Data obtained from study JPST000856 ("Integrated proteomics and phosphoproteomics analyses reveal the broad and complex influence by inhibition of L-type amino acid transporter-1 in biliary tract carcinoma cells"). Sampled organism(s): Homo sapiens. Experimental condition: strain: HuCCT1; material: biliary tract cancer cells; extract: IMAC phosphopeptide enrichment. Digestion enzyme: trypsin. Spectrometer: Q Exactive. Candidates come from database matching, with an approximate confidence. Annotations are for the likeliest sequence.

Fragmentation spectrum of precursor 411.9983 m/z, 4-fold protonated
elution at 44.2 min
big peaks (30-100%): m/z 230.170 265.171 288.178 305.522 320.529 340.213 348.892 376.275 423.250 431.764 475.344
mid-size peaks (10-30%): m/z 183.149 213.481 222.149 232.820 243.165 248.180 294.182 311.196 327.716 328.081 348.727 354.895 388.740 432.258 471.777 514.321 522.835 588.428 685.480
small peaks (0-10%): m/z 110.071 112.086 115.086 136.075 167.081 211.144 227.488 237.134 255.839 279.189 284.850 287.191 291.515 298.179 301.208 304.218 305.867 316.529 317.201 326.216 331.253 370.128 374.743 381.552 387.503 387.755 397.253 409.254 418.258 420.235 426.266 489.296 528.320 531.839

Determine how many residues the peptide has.
Residue count: 10.

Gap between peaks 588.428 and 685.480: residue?
The interval measures 97.052 and matches proline (P), residue mass 97.053.

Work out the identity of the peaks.
376.275 is y(1) | 475.344 is y(2) | 588.428 is y(3) | 685.480 is y(4) | 287.191 is b(1) | 222.149 is b(2)(2+) | 348.727 is b(4)(2+) | 232.820 is b(4)(3+) | 397.253 is b(5)(2+) | 265.171 is b(5)(3+) | 426.266 is b(2)-NH3 | 340.213 is b(4)-NH3(2+) | 388.740 is b(5)-NH3(2+) | 431.764 is b(6)-H3PO4(2+) | 387.503 is precursor-H3PO4(4+) | 112.086 is imm R-NH3 | 230.170 is whole tag | 387.755 is precursor-H3PO4(4+) M+1

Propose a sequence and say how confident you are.
[TMT6plex]-GRPRPS[Phospho]PLVK[TMT6plex] (confidence 99%)

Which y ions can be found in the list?
y1, y2, y3 and y4.